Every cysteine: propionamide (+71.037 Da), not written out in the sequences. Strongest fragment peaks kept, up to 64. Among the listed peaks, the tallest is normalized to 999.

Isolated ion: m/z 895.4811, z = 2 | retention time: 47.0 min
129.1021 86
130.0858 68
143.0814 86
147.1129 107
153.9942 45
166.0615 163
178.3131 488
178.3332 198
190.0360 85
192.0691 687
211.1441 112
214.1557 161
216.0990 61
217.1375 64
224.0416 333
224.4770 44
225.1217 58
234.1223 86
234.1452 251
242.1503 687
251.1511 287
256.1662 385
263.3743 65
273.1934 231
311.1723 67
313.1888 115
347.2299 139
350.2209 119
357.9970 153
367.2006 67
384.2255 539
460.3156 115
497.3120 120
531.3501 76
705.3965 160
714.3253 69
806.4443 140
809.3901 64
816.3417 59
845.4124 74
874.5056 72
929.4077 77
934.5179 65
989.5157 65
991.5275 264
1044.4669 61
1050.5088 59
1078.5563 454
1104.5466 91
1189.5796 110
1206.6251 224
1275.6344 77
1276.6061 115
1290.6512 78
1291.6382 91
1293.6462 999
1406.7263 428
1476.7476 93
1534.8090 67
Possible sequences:
* AALQISQSGQTCALLSK | 99%
Monoisotopic mass: 1788.9404 Da
Bond coverage: 14 of 16
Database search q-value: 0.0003
Residues the ladder does not order: G9-Q10
Peak labels:
| m/z | ion |
|---|---|
| 147.1129 | y1 +K |
| 234.1452 | y2 +S |
| 347.2299 | y3 +L |
| 460.3156 | y4 +L |
| 531.3501 | y5 +A |
| 705.3965 | y6 +C |
| 806.4443 | y7 +T |
| 991.5275 | y9 +GQ |
| 1078.5563 | y10 +S |
| 1206.6251 | y11 +Q |
| 1293.6462 | y12 +S |
| 1406.7263 | y13 +I |
| 1534.8090 | y14 +Q |
| 143.0814 | b2 +AA |
| 256.1662 | b3 +L |
| 384.2255 | b4 +Q |
| 497.3120 | b5 +I |
| 129.1021 | y1-H2O |
| 130.0858 | y1-NH3 |
| 1189.5796 | y11-NH3 |
| 1275.6344 | y12-H2O |
| 367.2006 | b4-NH3 |
| 214.1557 | int. LQ-CO |
| 216.0990 | int. SQ |
| 242.1503 | int. LQ |
| 313.1888 | int. ALQ |

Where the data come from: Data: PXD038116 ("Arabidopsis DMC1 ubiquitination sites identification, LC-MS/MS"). Sample details: organism: Arabidopsis thaliana; material: recombinant DMC1 protein purified from Escherichia coli; treatment: in vitro ubiquitination assay. Proteins were subjected to digestion with trypsin. Mass spectrometer: Orbitrap Fusion Lumos.